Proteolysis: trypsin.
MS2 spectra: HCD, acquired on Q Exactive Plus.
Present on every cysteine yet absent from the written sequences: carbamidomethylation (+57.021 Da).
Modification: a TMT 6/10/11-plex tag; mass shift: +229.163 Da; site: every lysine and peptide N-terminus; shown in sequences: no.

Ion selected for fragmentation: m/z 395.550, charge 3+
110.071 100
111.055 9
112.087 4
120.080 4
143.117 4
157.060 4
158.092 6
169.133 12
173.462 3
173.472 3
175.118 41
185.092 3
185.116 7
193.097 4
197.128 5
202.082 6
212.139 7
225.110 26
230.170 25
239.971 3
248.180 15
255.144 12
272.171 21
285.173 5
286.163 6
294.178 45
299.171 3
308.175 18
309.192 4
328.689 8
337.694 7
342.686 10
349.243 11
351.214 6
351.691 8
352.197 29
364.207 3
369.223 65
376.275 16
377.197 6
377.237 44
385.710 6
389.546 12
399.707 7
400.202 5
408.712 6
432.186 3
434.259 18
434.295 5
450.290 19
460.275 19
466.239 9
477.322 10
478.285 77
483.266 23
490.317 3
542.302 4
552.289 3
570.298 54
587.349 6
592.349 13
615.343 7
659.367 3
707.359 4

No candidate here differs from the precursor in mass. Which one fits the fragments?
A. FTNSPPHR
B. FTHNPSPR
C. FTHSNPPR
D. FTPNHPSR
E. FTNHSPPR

Candidate C. The b and y ion matches total 4 for A, 8 for B, 13 for C, 4 for D and 8 for E.

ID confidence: secure
Annotation: 110.071 imm. H, 112.087 imm. R-17, 120.080 imm. F, 158.092 y1-17, 175.118 y1, 185.116 y3^2, 202.082 internal SN, 230.170 whole tag, 255.144 y2-17, 272.171 y2, 299.171 b3-18^2, 308.175 b3^2, 342.686 b4-18^2, 349.243 a1, 351.214 y3-18, 351.691 b4^2, 352.197 y3-17, 369.223 y3, 377.237 b1, 389.546 precursor-18^3, 399.707 b5-18^2, 400.202 b5-17^2, 408.712 b5^2, 450.290 a2, 460.275 b2-18, 466.239 y4-17, 478.285 b2, 483.266 y4, 552.289 y5-18, 570.298 y5, 587.349 a3, 615.343 b3, 707.359 y6